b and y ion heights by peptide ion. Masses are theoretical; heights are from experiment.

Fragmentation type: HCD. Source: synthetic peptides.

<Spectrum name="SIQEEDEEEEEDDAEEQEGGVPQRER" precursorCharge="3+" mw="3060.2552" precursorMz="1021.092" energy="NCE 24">
<m_z>175.119 201.123 329.182 343.191 449.746 458.225 514.268 578.297 587.267 642.818 702.294 707.339 742.858 800.372 831.337 857.885 922.406 960.379 986.928 1051.449 1115.970 1180.491 1218.464 1238.005 1302.526 1367.047 1431.077</m_z>
<int>0.05 0.15 0.14 0.31 0.16 0.29 0.04 0.09 0.20 0.12 0.14 0.10 0.24 0.17 0.10 0.19 0.32 0.06 0.47 0.55 0.65 0.44 0.05 0.89 1.00 0.80 0.17</int>
<ion>"y_1" "b_2" "b_3" "y_5 2+" "y_8 2+" "b_4" "y_9 2+" "y_10 2+" "b_5" "y_11 2+" "b_6" "y_12 2+" "y_13 2+" "y_14 2+" "b_7" "y_15 2+" "y_16 2+" "b_8" "y_17 2+" "y_18 2+" "y_19 2+" "y_20 2+" "b_10" "y_21 2+" "y_22 2+" "y_23 2+" "y_24 2+"</ion>
</Spectrum>

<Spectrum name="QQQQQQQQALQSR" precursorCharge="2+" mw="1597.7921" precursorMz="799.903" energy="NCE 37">
<m_z>175.119 257.124 262.151 385.183 390.210 503.294 574.331 702.389 830.448 958.506 1086.565 1214.624 1342.682</m_z>
<int>0.39 0.98 0.56 0.50 0.71 0.59 0.85 0.74 0.91 1.00 0.84 0.63 0.58</int>
<ion>"y_1" "b_2" "y_2" "b_3" "y_3" "y_4" "y_5" "y_6" "y_7" "y_8" "y_9" "y_10" "y_11"</ion>
</Spectrum>

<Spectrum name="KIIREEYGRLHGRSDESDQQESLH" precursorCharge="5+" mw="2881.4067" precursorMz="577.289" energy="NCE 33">
<m_z>156.077 242.186 269.161 307.151 356.193 485.235 604.327 613.294 647.341 676.352 714.694 741.353 757.381 800.067 843.081</m_z>
<int>1.00 0.01 0.09 0.01 0.14 0.13 0.09 0.05 0.04 0.04 0.60 0.02 0.21 0.04 0.02</int>
<ion>"y_1" "b_2" "y_2" "y_5 2+" "y_3" "y_4" "b_15 3+" "y_5" "b_16 3+" "b_17 3+" "b_18 3+" "y_6" "b_19 3+" "b_20 3+" "b_21 3+"</ion>
</Spectrum>

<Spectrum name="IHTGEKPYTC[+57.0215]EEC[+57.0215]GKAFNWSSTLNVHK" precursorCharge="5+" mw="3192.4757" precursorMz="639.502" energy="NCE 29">
<m_z>147.113 251.150 284.172 305.687 352.198 356.211 383.240 399.727 443.243 463.740 497.283 514.264 538.262 594.279 610.367 658.801 666.357 670.301 708.316 711.415 723.322 756.677 798.447 803.337 828.363 831.848 843.383 874.930 885.479 1061.970</m_z>
<int>0.21 1.00 0.36 0.06 0.15 0.10 0.10 0.22 0.16 0.03 0.40 0.06 0.10 0.09 0.40 0.07 0.03 0.12 0.27 0.42 0.18 0.06 0.98 0.08 0.07 0.06 0.10 0.07 0.39 0.06</int>
<ion>"y_1" "b_2" "y_2" "y_5 2+" "b_3" "y_6 2+" "y_3" "y_7 2+" "y_8 2+" "b_8 2+" "y_4" "b_9 2+" "b_5" "b_10 2+" "y_5" "b_11 2+" "b_6" "b_17 3+" "b_18 3+" "y_6" "b_12 2+" "y_19 3+" "y_7" "b_13 2+" "b_21 3+" "b_14 2+" "y_21 3+" "y_15 2+" "y_8" "b_18 2+"</ion>
</Spectrum>